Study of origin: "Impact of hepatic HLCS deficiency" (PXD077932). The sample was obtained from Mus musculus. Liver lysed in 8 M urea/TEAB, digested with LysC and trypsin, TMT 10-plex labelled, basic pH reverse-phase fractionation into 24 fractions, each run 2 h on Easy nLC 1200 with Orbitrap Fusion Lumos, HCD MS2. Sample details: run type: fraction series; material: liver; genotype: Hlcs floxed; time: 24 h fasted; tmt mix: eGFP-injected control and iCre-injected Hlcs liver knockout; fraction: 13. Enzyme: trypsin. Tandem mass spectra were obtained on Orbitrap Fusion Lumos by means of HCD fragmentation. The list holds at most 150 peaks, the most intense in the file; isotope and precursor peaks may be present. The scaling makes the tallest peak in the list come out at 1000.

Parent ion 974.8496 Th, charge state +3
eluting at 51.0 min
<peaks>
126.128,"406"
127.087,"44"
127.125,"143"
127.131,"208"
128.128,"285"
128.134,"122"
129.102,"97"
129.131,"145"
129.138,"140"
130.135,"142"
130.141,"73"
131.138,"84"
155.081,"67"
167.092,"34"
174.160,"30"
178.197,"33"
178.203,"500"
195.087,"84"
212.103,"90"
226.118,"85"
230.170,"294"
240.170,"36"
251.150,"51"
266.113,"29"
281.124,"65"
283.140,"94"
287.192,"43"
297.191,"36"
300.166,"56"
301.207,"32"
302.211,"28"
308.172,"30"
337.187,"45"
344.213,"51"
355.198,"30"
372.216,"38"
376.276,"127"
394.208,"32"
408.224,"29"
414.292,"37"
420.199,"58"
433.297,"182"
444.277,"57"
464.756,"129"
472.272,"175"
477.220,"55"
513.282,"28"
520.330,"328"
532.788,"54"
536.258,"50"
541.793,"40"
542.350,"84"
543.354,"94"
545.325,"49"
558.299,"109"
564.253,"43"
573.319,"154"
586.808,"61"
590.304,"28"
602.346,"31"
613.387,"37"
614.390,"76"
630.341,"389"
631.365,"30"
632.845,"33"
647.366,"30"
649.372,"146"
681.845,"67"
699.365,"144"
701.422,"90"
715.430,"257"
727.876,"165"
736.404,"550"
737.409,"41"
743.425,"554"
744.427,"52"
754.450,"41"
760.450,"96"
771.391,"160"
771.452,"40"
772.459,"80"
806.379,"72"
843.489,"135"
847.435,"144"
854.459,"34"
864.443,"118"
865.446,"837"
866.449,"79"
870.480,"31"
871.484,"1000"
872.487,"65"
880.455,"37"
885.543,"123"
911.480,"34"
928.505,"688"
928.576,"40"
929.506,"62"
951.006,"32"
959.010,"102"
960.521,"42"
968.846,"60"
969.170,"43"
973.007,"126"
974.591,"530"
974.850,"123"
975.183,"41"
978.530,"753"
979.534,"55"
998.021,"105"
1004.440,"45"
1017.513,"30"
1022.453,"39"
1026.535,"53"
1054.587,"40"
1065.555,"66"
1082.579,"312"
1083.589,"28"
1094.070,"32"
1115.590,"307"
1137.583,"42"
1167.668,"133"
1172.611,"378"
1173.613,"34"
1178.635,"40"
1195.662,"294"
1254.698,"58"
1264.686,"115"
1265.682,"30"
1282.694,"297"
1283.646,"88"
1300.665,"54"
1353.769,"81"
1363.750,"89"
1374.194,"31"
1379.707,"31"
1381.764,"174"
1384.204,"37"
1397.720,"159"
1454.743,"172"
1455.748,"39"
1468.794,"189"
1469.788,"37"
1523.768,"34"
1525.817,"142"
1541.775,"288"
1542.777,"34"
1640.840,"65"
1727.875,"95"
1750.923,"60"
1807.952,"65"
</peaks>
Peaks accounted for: 376.28 [y1 +K(tmt)]; 433.30 [y2 +G]; 520.33 [y3 +S]; 649.37 [y4 +E]; 736.40 [y5 +S]; 865.45 [y6 +E]; 978.53 [y7 +L]; 1115.59 [y8 +H]; 558.30 [y8^2+]; 1172.61 [y9 +G]; 586.81 [y9^2+]; 1300.67 [y10 +Q]; 1397.72 [y11 +P]; 699.37 [y11^2+]; 1454.74 [y12 +G]; 727.88 [y12^2+]; 1541.78 [y13 +S]; 771.39 [y13^2+]; 1640.84 [y14 +V]; 1727.88 [y15 +S]; 864.44 [y15^2+]; 998.02 [y18^2+ +PGL]; 1026.54 [y19^2+ +G]; 287.19 [b1 +(tmt)-G]; 344.21 [b2 +G]; 472.27 [b3 +Q]; 573.32 [b4 +T]; 630.34 [b5 +G]; 743.43 [b6 +L]; 871.48 [b7 +Q]; 928.51 [b8 +G]; 1082.58 [b10 +PG]; 1195.66 [b11 +L]; 1282.69 [b12 +S]; 1381.76 [b13 +V]; 1468.79 [b14 +S]; 1525.82 [b15 +G]; 1750.92 [b17 +PQ]; 1807.95 [b18 +G]; 973.01 [b19^2+ +H]; 1094.07 [b21^2+ +LE]; 1137.58 [b22^2+ +S]; 631.37 [y4-H2O]; 847.44 [y6-H2O]; 960.52 [y7-H2O]; 1283.65 [y10-NH3]; 1379.71 [y11-H2O]; 1523.77 [y13-H2O]; 854.46 [b7-NH3]; 911.48 [b8-NH3]; 1065.56 [b10-NH3]; 1178.64 [b11-NH3]; 1264.69 [b12-H2O]; 1363.75 [b13-H2O]; 444.28 [a3]; 545.33 [a4]; 602.35 [a5]; 715.43 [a6]; 843.49 [a7]; 1054.59 [a10]; 1167.67 [a11]; 1254.70 [a12]; 1353.77 [a13]; 968.85 [parent-H2O^3+]; 974.85 [parent^3+]; 127.09 [int. GP-CO]; 155.08 [int. GP]; 167.09 [int. GH-CO]; 195.09 [int. GH]; 212.10 [int. GPG]; 226.12 [int. PQ]; 251.15 [int. HL]; 283.14 [int. QGP]; 308.17 [int. GHL]; 355.20 [int. PGLS]; 420.20 [int. PQGH]; 230.17 [tag ion]; 126.13 [reporter ion]; 127.13 [reporter ion]; 127.13 [reporter ion]; 128.13 [reporter ion]; 128.13 [reporter ion]; 129.13 [reporter ion]; 129.14 [reporter ion]; 130.14 [reporter ion]; 130.14 [reporter ion]; 131.14 [reporter ion]; 737.41 [y5 iso1]; 744.43 [b6 iso1]; 866.45 [y6 iso1]; 872.49 [b7 iso1]; 929.51 [b8 iso1]; 975.18 [parent^3+ iso1]; 979.53 [y7 iso1]; 1083.59 [b10 iso1]; 1173.61 [y9 iso1]; 1265.68 [b12-H2O iso1]; 1455.75 [y12 iso1]; 1469.79 [b14 iso1]; 1542.78 [y13 iso1]
ID: (tmt)-GGQTGLQGPGLSVSGPQGHLESESGK(tmt) - 99%
Elemental formula: C118[13C]8H206N34[15N]2O43; Calculated monoisotopic mass: 2921.5249 Da; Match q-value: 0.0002; Protein match: AHNAK nucleoprotein (Ahnak, E9Q616); Location: 5403-5428; Observed mass: 2921.527 Da; Stretches of unproven order: P9-G10